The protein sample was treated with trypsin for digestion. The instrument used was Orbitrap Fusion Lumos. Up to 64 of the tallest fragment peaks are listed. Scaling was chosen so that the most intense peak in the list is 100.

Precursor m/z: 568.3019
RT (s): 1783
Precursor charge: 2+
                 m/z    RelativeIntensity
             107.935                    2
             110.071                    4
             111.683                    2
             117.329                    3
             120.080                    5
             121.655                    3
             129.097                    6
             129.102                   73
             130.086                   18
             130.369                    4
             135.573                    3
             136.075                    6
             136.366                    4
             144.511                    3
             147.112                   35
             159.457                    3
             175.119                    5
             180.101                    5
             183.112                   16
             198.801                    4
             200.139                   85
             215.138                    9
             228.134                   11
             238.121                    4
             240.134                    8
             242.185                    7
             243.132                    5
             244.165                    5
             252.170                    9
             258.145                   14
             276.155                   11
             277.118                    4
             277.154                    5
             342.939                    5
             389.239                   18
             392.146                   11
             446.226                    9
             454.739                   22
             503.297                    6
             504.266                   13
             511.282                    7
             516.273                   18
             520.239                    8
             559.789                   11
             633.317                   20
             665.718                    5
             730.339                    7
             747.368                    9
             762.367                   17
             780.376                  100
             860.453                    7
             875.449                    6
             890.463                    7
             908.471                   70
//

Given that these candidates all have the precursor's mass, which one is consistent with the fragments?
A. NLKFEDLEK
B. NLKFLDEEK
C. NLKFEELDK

It's A: NLKFEDLEK. For the b and y ions, the match counts are 12 for A, 10 for B and 9 for C.

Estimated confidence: high
Peaks accounted for:
| m/z | ion |
|---|---|
| 120.080 | Imm-F |
| 129.102 | y1-H2O |
| 130.086 | y1-NH3 |
| 147.112 | y1 |
| 200.139 | a2 |
| 215.138 | internal-LE-CO |
| 228.134 | b2 |
| 242.185 | internal-LK |
| 243.132 | internal-LE |
| 258.145 | y2-H2O |
| 276.155 | y2 |
| 277.118 | internal-FE |
| 389.239 | y3 |
| 392.146 | internal-FED |
| 446.226 | y7-NH3 2+ |
| 454.739 | y7 2+ |
| 503.297 | b4 |
| 504.266 | y4 |
| 511.282 | y8 2+ |
| 520.239 | internal-KFED |
| 559.789 | parent-NH3 2+ |
| 730.339 | b6-NH3 |
| 747.368 | b6 |
| 762.367 | y6-H2O |
| 780.376 | y6 |
| 860.453 | b7 |
| 890.463 | y7-H2O |
| 908.471 | y7 |